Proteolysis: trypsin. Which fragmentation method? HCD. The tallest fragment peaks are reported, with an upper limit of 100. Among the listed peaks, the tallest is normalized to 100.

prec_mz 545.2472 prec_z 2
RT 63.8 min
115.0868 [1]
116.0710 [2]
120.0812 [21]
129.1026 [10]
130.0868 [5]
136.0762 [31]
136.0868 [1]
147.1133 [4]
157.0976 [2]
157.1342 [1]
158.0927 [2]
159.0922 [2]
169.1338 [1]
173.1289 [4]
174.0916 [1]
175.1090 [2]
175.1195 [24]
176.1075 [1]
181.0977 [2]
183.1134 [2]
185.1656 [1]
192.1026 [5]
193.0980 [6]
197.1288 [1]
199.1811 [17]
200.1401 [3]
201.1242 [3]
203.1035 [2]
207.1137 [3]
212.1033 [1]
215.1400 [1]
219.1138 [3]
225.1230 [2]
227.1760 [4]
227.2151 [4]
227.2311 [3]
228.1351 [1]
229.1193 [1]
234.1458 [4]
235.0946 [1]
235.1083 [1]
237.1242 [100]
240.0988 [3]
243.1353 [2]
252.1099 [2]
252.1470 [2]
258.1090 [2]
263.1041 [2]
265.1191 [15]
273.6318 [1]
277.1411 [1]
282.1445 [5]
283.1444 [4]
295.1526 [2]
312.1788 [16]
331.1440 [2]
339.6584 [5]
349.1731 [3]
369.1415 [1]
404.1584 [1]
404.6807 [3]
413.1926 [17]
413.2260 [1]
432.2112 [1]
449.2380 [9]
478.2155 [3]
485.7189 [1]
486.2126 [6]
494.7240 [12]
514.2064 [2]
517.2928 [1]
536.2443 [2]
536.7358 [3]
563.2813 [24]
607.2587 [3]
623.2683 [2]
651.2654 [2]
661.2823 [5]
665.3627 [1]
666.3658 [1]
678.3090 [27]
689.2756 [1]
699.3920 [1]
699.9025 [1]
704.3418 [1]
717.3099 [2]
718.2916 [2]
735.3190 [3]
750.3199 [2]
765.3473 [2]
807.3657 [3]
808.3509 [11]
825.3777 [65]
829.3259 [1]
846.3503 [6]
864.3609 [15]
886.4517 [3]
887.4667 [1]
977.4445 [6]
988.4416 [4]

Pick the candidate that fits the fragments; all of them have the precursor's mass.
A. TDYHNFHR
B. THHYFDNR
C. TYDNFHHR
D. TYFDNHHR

TYFDNHHR (D). For the b and y ions, the match counts are 4 for A, 3 for B, 8 for C and 12 for D.

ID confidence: 0.99
Identified fragments: 175.12 (y1), 312.18 (y2), 449.24 (y3), 563.28 (y4), 282.14 (y4++), 678.31 (y5), 339.66 (y5++), 825.38 (y6), 413.19 (y6++), 988.44 (y7), 494.72 (y7++), 265.12 (b2), 158.09 (y1-NH3), 295.15 (y2-NH3), 432.21 (y3-NH3), 273.63 (y4-NH3++), 661.28 (y5-NH3), 331.14 (y5-NH3++), 807.37 (y6-H2O), 808.35 (y6-NH3), 404.68 (y6-NH3++), 485.72 (y7-H2O++), 486.21 (y7-NH3++), 237.12 (a2), 536.24 (p-H2O++), 536.74 (p-NH3++), 235.11 (internal-FD-CO), 252.11 (internal-NH), 263.10 (internal-FD), 514.21 (internal-FDNH), 120.08 (imm F), 136.08 (imm Y)